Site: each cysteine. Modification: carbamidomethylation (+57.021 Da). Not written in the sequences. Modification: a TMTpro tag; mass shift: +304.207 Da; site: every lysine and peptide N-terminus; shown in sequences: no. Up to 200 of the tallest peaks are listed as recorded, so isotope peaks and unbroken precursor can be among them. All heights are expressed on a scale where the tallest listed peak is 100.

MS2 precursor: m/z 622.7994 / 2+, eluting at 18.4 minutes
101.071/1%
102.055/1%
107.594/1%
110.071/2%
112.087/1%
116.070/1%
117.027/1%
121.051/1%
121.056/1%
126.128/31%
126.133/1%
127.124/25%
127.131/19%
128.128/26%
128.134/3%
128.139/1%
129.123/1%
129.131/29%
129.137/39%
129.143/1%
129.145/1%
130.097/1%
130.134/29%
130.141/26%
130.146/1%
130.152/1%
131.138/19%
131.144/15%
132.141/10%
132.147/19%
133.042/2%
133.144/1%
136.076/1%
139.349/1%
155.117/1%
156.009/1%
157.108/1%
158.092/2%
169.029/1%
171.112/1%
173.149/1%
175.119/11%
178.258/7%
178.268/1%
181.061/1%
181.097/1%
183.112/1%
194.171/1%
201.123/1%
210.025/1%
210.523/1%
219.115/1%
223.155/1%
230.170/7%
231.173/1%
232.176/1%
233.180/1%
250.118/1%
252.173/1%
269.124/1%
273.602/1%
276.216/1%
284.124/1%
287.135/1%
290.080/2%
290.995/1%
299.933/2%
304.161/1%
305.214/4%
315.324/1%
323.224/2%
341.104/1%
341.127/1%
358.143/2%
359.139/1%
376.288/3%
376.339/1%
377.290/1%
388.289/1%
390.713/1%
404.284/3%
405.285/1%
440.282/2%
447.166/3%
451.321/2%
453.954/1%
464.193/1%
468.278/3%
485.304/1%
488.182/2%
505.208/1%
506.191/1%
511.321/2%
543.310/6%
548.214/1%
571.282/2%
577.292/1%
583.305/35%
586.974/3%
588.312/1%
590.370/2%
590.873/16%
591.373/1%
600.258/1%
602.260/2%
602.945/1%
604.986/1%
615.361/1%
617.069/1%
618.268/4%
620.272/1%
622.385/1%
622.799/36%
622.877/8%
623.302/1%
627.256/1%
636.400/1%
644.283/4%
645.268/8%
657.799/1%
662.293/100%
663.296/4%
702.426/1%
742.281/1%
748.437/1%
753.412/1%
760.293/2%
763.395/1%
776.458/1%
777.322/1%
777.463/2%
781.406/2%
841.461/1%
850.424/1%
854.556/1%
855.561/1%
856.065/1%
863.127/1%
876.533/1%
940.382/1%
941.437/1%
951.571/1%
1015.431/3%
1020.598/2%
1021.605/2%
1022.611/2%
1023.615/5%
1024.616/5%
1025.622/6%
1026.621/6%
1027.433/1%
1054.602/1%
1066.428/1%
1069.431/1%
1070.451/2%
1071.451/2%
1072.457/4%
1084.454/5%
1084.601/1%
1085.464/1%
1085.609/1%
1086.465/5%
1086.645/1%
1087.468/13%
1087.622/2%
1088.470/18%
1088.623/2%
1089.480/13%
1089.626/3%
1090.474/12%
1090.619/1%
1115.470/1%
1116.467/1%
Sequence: YDPTCER
Match probability: 0.99
Runners-up: none
Modified residues: only the fixed ones
Elemental formula: C46[13C]7H82N12[15N]2O18S
Calculated monoisotopic mass: 1243.5828 Da
Precursor error: +1.2 ppm
Explained intensity: 68%
Protein: Complement component C8 alpha chain (C8a, Q8K182)
Observed mass: 1243.584 Da
Stretches of unproven order: P3-T4
Matched peaks:
immonium E: 102.055
immonium R-NH3: 112.087
reporter ion: 126.128
reporter ion: 126.133
reporter ion: 127.124
reporter ion: 127.131
reporter ion: 128.128
reporter ion: 128.134
reporter ion: 128.139
reporter ion: 129.131
reporter ion: 129.137
reporter ion: 129.143
reporter ion: 129.145
reporter ion: 130.134
reporter ion: 130.141
reporter ion: 130.146
reporter ion: 131.138
reporter ion: 131.144
reporter ion: 132.141
reporter ion: 132.147
immonium C(cam): 133.042
reporter ion: 133.144
immonium Y: 136.076
y1-H2O: 157.108
y1-NH3: 158.092
y1: 175.119
y2-NH3: 287.135
internal-CE: 290.080
y2: 304.161
cleaved tag: 305.214
internal-PTC-H2O: 341.127
internal-PTC: 359.139
a1: 440.282
y3-NH3: 447.166
y3: 464.193
b1: 468.278
internal-PTCE: 488.182
y4-NH3: 548.214
b2: 583.305
precursor++: 622.799
precursor++ isotope: 623.302
y5-H2O: 644.283
y5-NH3: 645.268
y5: 662.293
y5 isotope: 663.296
a4: 753.412
y6-NH3: 760.293
b4-H2O: 763.395
y6: 777.322
b4: 781.406
b5: 941.437

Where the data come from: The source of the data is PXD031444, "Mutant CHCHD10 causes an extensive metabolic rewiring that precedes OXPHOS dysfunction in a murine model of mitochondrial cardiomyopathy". Organism(s): Mus musculus. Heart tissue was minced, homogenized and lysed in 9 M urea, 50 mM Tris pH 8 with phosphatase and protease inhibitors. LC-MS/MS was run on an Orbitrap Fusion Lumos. The sample: material: heart. Digestion of the proteins employed trypsin. Instrument: Orbitrap Fusion Lumos; fragmentation: HCD.